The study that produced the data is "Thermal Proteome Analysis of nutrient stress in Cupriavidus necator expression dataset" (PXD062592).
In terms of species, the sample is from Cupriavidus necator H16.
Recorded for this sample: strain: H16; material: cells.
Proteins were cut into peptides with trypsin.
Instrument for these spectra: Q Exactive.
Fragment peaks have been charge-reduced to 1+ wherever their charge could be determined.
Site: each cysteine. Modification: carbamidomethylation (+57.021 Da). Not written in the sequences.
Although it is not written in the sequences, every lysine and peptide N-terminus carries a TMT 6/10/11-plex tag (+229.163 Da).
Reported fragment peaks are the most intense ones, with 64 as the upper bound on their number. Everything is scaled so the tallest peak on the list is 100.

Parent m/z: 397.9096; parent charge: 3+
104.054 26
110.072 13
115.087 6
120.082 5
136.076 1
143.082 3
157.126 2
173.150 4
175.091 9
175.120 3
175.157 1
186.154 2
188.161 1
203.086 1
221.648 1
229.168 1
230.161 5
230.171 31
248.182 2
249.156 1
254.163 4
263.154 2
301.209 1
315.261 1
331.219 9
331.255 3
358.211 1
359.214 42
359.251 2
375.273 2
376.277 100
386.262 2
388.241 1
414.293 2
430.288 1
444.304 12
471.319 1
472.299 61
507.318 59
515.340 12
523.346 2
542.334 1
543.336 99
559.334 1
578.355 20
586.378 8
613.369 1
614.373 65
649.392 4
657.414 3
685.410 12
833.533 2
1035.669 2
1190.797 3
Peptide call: ELAAAMK
Chance of being right: 99%
Matched intensity: 89%
Bonds covered: 6 of 6
Protein: Lysozyme C (LYZ, P00698)
Protein's organism: Gallus gallus
Neutral mass: 1190.707 Da
Cleavage: one end was not made by the enzyme
Residues the ladder does not order: none
Peaks accounted for: 376.277 [y1], 507.318 [y2], 254.163 [y2++], 578.355 [y3], 649.392 [y4], 359.214 [b1], 472.299 [b2], 543.336 [b3], 614.373 [b4], 685.410 [b5], 359.251 [y1-NH3], 331.219 [a1], 444.304 [a2], 515.340 [a3], 586.378 [a4], 657.414 [a5], 115.087 [int AA-CO], 143.082 [int AA], 175.091 [int AM-CO], 203.086 [int AM], 104.054 [immonium M], 230.171 [whole tag]